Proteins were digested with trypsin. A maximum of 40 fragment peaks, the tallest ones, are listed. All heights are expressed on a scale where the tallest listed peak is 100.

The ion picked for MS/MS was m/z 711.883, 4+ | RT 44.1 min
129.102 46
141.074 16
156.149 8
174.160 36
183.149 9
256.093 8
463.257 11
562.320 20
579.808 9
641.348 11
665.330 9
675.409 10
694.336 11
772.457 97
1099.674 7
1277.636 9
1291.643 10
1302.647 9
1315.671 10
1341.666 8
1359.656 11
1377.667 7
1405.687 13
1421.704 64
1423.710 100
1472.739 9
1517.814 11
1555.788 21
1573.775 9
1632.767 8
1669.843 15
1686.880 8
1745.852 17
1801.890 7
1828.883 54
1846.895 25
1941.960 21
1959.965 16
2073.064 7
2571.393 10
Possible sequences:
1. GTDPTTEHVTVVGGHSGITILPLVSQTK, 90%
Formula: C124H206N34O42; Monoisotopic mass: 2843.5029 Da; Explained intensity: 46%; Backbone bonds with an ion: 9 of 27; Neutral mass: 2843.503 Da; Stretches of unproven order: G1-D3, P4-G17, S25-K28
Assignments: {"129.102": "y1-H2O", "256.093": "b3-H2O", "463.257": "y4", "562.320": "y5", "665.330": "int. PTTEHV", "675.409": "y6", "772.457": "y7", "1099.674": "y10", "1632.767": "b17", "1745.852": "b18", "1828.883": "b19-H2O", "1846.895": "b19", "1941.960": "b20-H2O", "1959.965": "b20", "2073.064": "b21", "2571.393": "y25"}